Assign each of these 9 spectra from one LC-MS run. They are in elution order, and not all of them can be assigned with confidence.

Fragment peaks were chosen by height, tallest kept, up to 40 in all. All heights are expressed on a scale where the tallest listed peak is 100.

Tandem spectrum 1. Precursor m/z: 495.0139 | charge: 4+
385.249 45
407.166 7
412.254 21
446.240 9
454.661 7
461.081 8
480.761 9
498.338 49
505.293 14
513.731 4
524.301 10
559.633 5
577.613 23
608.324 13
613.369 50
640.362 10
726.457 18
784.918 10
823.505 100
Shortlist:
  GPDHPH[+57.0215]EAQKPLDLPIR, speculative, 35%
  GPDHPHEAQK[+57.0215]PLDLPIR, speculative, 20%
  GPDH[+57.0215]PHEAQKPLDLPIR, speculative, 10%
Ion assignments (first sequence): y3 385.249 | b4 407.166 | y7++ 412.254 | y16++++ 480.761 | y4 498.338 | b9++ 513.731 | y13+++ 524.301 | y15+++ 608.324 | y5 613.369 | y11++ 640.362 | y6 726.457 | y7 823.505

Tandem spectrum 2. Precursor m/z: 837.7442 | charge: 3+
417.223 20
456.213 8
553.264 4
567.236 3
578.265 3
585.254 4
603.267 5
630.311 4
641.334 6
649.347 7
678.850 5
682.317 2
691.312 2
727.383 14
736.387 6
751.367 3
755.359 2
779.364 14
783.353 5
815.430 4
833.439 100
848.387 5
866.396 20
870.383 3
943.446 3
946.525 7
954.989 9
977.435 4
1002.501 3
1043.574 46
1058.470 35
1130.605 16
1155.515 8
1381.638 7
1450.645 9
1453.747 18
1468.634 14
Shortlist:
  TSDGLEPKDDPPESPLPSSSSALGK, good, 90%
PTMs: none
Molecular formula: C106H171N27O43
Cleavages seen: 10 of 24
Ion assignments: y9++ 417.223 | b5-H2O 456.213 | int PKDDP 553.264 | b11++ 578.265 | b6-H2O 585.254 | b6 603.267 | y7 649.347 | y14++ 678.850 | b7-H2O 682.317 | b13++ 691.312 | y15++ 727.383 | y8 736.387 | b15++ 783.353 | y9-H2O 815.430 | y9 833.439 | b9 943.446 | y10 946.525 | y19++ 954.989 | y11 1043.574 | b10 1058.470 | y12 1130.605 | b11 1155.515 | b13 1381.638 | b14-H2O 1450.645 | y15 1453.747 | b14 1468.634

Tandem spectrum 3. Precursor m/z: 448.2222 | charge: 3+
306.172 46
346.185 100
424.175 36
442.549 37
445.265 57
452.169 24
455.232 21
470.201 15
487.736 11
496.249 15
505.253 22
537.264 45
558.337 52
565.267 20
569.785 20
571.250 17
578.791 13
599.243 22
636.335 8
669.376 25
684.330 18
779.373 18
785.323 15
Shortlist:
  WFVQAELVNGR + an aluminium ion in place of three protons (+23.958 Da) (site open), tentative, 40%
Ion assignments: y3 346.185 | p-NH3+++ 442.549 | y9-H2O++ 496.249 | y9++ 505.253 | y5 558.337 | y10-H2O++ 569.785 | y10++ 578.791 | b6 785.323

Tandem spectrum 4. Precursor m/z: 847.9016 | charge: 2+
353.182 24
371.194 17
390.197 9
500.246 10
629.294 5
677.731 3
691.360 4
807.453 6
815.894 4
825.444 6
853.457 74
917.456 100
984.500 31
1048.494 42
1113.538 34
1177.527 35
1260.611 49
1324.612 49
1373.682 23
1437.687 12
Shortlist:
  EQIFEMPT[+27.9949]GGAAIM[+15.9949]R, speculative, 35%
Ion assignments: b3-H2O 353.182 | b3 371.194 | b4-H2O 500.246 | b5-H2O 629.294 | y7 691.360 | y9-CH4SO 853.457 | y9 917.456 | y10-CH4SO 984.500 | y10 1048.494 | y11-CH4SO 1113.538 | y11 1177.527 | y12-CH4SO 1260.611 | y12 1324.612 | y13 1437.687

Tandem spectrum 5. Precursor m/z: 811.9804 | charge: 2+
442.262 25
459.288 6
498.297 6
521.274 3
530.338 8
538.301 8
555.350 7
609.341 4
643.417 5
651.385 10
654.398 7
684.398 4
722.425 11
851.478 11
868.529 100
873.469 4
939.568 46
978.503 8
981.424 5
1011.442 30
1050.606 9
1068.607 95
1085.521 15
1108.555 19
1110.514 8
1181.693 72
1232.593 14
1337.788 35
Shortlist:
  SVVK[+27.9949]LEAPQLAQIAK, good, 90%
PTMs: formylation on K4
Molecular formula: C73H127N19O22
Cleavages seen: 8 of 14
Ion assignments: b4 442.262 | y4 459.288 | int VK[+27.9949]LE 498.297 | y5 530.338 | int PQLAQ 538.301 | b5 555.350 | y6 643.417 | int PQLAQI 651.385 | b6 684.398 | y8 868.529 | y9 939.568 | y10-H2O 1050.606 | y10 1068.607 | y11 1181.693 | y12 1337.788

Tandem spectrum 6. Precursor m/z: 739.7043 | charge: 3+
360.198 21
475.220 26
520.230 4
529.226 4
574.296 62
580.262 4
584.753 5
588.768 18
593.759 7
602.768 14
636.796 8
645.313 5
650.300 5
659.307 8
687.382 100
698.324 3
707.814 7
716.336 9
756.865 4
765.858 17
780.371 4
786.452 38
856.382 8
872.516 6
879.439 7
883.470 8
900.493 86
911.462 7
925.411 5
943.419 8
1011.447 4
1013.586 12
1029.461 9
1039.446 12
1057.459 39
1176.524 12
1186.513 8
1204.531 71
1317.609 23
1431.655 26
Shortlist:
  SSSLQS[+27.9949]HTSNFLNVLVDANR, speculative, 20%
  SS[+27.9949]SLQSHTSNFLNVLVDANR, speculative, 20%
  SSS[+27.9949]LQSHTSNFLNVLVDANR, speculative, 20%
  S[+27.9949]SSLQSHTSNFLNVLVDANR, speculative, 20%
Ion assignments (first sequence): y3 360.198 | y4 475.220 | b10-H2O++ 520.230 | b10++ 529.226 | y5 574.296 | b11-H2O++ 593.759 | b11++ 602.768 | b12-H2O++ 650.300 | b12++ 659.307 | y6 687.382 | b13-NH3++ 707.814 | b13++ 716.336 | b14-H2O++ 756.865 | b14++ 765.858 | y7 786.452 | b8 856.382 | y8-NH3 883.470 | y8 900.493 | b9-H2O 925.411 | b9 943.419 | y9 1013.586 | a10 1029.461 | b10-H2O 1039.446 | b10 1057.459 | a11 1176.524 | b11-H2O 1186.513 | b11 1204.531 | b12 1317.609 | b13 1431.655

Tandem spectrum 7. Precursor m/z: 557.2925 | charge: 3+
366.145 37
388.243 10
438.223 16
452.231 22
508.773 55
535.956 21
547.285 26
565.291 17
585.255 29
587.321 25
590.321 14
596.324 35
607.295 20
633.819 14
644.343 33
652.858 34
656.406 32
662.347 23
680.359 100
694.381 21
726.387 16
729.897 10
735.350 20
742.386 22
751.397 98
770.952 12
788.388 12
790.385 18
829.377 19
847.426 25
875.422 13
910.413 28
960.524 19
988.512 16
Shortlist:
  FAM[+15.9949]LGAAGAIAPEILGK and an aluminium ion in place of three protons (+23.958 Da), position not fixed by the fragments, tentative, 40%
Ion assignments: b3 366.145 | p-CH4SO+++ 535.956 | y5-H2O 565.291 | y13-H2O++ 587.321 | y13++ 596.324 | b6 607.295 | y14-NH3++ 644.343 | y14++ 652.858 | y6-H2O 662.347 | y6 680.359 | y15-CH4SO++ 694.381 | y15++ 726.387 | b8 735.350 | y7 751.397 | b9-H2O 788.388

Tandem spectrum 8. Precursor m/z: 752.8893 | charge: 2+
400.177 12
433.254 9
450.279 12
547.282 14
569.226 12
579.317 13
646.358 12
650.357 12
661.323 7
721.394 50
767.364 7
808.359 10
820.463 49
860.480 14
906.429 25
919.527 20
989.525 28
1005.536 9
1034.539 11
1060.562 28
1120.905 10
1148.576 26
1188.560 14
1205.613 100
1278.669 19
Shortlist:
  DALGNDVVAAEW[+3.9949]LK, good, 85%
PTMs: oxidation to kynurenine on W12
Molecular formula: C66H105N17O23
Cleavages seen: 9 of 13
Ion assignments: y3-NH3 433.254 | y3 450.279 | b6-NH3 569.226 | y4 579.317 | y5 650.357 | y6 721.394 | b8-NH3 767.364 | y7 820.463 | y8 919.527 | y9 1034.539 | y10 1148.576 | y11 1205.613

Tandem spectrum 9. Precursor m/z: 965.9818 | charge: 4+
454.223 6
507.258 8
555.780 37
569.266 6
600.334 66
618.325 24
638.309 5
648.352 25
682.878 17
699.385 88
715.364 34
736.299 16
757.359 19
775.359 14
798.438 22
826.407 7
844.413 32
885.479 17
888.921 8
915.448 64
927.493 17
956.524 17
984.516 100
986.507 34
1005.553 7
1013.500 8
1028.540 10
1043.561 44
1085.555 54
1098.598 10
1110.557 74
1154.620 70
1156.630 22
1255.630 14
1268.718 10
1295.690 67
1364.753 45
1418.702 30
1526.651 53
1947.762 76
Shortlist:
  KGEW[+3.9949]LPGLASPDYLTGSLAGDNGFDPLGLAEDPENLK, speculative, 35%
Ion assignments: y5 600.334 | b5 618.325 | y12++ 648.352 | b6 715.364 | y7-H2O 826.407 | y7 844.413 | b8 885.479 | y8 915.448 | b9 956.524 | y9 1028.540 | b10 1043.561 | y10 1085.555 | b12 1255.630 | y12 1295.690 | b13 1418.702

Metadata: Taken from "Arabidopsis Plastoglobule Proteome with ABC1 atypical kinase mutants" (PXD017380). The origin of the sample is Arabidopsis thaliana. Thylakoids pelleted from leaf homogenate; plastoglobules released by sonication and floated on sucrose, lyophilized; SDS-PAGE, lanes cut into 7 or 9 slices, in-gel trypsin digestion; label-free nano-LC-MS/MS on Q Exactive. Experimental condition: strain: Col-0; time: 2.5 weeks growth; medium: soil, 16 hour photoperiod. The protease used was trypsin. The spectra were recorded on Q Exactive.